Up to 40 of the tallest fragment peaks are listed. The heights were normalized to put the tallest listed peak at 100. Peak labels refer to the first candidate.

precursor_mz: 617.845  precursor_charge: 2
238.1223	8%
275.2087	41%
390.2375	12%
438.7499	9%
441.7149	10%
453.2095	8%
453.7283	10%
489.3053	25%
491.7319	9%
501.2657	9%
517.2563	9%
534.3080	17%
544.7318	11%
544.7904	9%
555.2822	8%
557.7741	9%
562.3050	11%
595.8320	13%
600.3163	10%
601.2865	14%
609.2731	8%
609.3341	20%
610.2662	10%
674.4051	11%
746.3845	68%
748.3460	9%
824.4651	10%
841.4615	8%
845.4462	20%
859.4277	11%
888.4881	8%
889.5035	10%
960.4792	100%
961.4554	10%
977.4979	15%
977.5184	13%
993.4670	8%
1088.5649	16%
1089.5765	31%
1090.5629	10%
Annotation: y2 +KK (275.2087); y3 +D (390.2375); y4 +V (489.3053); b4 (534.3080); b6 +PD (746.3845); b7 +V (845.4462); b8 +D (960.4792); b9 +K (1088.5649); b9^2+ (544.7904); parent-NH3^2+ (609.3341); internal-PDVDK (555.2822)
Matches:
#1 TYLRPDVDKK | 99%
Chemical formula: C55H91N15O17
Monoisotopic mass: 1233.6717 Da
Bonds covered: 5 of 9

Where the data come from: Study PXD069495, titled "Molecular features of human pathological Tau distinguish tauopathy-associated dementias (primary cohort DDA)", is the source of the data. Organism(s): Homo sapiens. Recorded for this sample: material: cerebral cortex; clinical group: chronic traumatic encephalopathy; extract: sarkosyl-insoluble fraction. Proteins were cut into peptides with trypsin. The experiment used timsTOF Pro as its mass spectrometer.